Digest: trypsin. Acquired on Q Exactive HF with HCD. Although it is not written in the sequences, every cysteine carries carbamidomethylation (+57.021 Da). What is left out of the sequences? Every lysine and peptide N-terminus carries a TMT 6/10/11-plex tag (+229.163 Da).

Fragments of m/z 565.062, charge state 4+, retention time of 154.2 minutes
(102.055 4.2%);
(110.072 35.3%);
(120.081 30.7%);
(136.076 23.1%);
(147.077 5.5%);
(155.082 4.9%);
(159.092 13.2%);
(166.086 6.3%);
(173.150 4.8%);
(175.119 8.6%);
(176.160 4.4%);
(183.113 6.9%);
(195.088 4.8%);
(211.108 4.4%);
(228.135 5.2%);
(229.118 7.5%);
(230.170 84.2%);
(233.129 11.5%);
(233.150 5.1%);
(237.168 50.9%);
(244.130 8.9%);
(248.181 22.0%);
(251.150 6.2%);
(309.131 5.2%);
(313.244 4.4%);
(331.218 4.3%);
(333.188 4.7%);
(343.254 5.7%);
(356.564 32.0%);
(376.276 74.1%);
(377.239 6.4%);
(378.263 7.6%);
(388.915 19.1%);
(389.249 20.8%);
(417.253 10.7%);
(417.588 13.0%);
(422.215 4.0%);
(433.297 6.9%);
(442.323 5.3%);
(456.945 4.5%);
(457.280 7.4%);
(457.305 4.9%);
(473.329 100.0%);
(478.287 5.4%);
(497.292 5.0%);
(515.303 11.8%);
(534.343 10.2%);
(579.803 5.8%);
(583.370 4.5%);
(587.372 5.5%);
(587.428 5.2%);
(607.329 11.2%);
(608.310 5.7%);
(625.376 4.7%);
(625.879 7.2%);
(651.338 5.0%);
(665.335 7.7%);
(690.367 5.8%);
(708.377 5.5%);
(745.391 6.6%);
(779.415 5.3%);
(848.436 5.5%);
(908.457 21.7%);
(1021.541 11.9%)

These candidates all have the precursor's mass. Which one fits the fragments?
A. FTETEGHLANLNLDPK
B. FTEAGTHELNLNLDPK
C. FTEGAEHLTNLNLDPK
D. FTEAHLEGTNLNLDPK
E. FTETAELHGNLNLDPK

E: FTETAELHGNLNLDPK. In terms of matched b and y ions, the counts are 9 for A, 8 for B, 8 for C, 8 for D and 13 for E.

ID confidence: 0.99
Peak labels: {"E immonium": 102.055, "H immonium": 110.072, "F immonium": 120.081, "internal HG": 195.088, "internal NL": 228.135, "internal LD": 229.118, "intact tag": 230.170, "y2(2+)": 237.168, "internal LH": 251.150, "internal HGN": 309.131, "y1": 376.276, "b1": 377.239, "internal LHGN": 422.215, "y2": 473.329, "b2": 478.287, "b8(2+)": 579.803, "b3": 607.329, "b9(2+)": 608.310, "b10(2+)": 665.335, "b4-H2O": 690.367, "b4": 708.377, "b5": 779.415, "b6": 908.457, "b7": 1021.541}